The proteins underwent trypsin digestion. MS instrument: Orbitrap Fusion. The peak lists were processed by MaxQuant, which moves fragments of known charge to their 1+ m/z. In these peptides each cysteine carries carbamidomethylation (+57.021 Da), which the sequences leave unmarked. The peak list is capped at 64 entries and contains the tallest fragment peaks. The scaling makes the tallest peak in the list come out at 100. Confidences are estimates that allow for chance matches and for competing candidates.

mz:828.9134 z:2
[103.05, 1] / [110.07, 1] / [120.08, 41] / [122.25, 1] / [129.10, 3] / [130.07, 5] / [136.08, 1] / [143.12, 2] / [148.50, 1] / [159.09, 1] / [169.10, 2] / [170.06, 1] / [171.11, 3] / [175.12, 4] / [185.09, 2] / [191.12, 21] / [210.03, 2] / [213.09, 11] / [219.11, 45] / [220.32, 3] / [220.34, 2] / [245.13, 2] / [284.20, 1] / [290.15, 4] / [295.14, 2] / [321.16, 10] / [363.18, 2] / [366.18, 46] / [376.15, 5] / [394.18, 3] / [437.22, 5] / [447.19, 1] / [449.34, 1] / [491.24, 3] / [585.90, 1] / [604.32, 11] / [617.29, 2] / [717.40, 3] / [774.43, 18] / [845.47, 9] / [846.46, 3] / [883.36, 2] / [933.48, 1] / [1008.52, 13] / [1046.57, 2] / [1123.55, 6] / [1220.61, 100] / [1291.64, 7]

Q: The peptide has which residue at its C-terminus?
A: Residue: arginine (R).

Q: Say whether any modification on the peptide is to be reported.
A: No.

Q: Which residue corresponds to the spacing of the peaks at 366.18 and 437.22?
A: It works out to 71.04, which fits alanine (A) (residue mass 71.04).

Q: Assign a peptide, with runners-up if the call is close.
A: AFFAPDYAGIIQGMR (99%)

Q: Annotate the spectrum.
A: 120.08 immonium F, 136.08 immonium Y, 143.12 internal GI-CO, 169.10 internal AP, 171.11 internal GI, 175.12 y1, 185.09 internal PD-CO, 191.12 a2, 213.09 internal PD, 219.11 b2, 284.20 internal GII, 295.14 internal FF, 363.18 y3, 366.18 b3, 376.15 internal PDY, 437.22 b4, 491.24 y4, 604.32 y5, 717.40 y6, 774.43 y7, 845.47 y8, 1008.52 y9, 1123.55 y10, 1220.61 y11, 1291.64 y12

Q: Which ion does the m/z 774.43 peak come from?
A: Ion: y7. m/z: 774.43. Corresponds to the last 7 residues (GIIQGMR), charge 1+.

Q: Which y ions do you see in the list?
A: y1, y3, y4, y5, y6, y7, y8, y9, y10, y11 and y12.

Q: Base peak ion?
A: Peak at m/z 1220.61, assigned y11: the last 11 residues (PDYAGIIQGMR), charge 1+.

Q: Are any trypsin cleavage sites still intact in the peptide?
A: No missed cleavages.